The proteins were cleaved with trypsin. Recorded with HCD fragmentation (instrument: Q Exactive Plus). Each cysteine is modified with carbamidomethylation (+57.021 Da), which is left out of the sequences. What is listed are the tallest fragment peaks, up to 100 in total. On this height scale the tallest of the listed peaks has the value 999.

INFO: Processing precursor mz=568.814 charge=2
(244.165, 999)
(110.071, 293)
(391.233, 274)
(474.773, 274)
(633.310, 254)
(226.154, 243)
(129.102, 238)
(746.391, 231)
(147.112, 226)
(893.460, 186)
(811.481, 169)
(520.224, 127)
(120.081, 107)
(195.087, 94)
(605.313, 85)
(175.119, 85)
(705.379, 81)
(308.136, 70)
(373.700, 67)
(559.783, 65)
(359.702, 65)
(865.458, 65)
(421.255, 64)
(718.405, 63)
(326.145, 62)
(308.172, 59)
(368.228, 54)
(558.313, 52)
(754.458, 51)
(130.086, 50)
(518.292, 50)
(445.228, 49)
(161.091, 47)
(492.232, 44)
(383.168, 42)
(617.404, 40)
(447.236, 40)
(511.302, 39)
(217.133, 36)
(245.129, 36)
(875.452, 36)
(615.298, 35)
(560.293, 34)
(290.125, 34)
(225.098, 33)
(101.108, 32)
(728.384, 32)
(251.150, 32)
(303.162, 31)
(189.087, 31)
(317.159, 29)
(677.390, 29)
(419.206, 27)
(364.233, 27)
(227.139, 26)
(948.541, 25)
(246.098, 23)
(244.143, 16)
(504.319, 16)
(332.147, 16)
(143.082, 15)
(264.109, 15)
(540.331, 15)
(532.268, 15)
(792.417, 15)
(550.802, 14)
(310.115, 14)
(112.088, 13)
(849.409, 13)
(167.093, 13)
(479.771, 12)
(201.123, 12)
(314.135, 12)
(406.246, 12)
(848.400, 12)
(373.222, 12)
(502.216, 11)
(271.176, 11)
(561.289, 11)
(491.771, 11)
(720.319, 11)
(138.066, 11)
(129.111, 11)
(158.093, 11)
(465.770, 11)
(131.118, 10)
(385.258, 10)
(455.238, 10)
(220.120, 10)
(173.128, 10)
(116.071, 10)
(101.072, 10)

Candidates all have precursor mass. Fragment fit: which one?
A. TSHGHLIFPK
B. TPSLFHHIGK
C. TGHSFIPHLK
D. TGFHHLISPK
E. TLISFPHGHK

Option A: TSHGHLIFPK.

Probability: 99%
Peak annotations: 147.112 [y1] | 244.165 [y2] | 391.233 [y3] | 504.319 [y4] | 617.404 [y5] | 754.458 [y6] | 811.481 [y7] | 406.246 [y7(2+)] | 948.541 [y8] | 474.773 [y8(2+)] | 518.292 [y9(2+)] | 189.087 [b2] | 326.145 [b3] | 383.168 [b4] | 520.224 [b5] | 633.310 [b6] | 317.159 [b6(2+)] | 746.391 [b7] | 373.700 [b7(2+)] | 893.460 [b8] | 447.236 [b8(2+)] | 129.102 [y1-18] | 130.086 [y1-17] | 226.154 [y2-18] | 227.139 [y2-17] | 373.222 [y3-18] | 308.136 [b3-18] | 502.216 [b5-18] | 615.298 [b6-18] | 728.384 [b7-18] | 875.452 [b8-18] | 161.091 [a2] | 492.232 [a5] | 605.313 [a6] | 560.293 [prec-17(2+)] | 167.093 [internal HG-28] | 195.087 [internal HG] | 217.133 [internal FP-28] | 225.098 [internal SH] | 245.129 [internal FP] | 251.150 [internal HL] | 308.172 [internal GHL] | 332.147 [internal HGH] | 364.233 [internal HLI] | 421.255 [internal GHLI] | 445.228 [internal HGHL] | 511.302 [internal HLIF] | 101.108 [immonium K] | 110.071 [immonium H] | 120.081 [immonium F]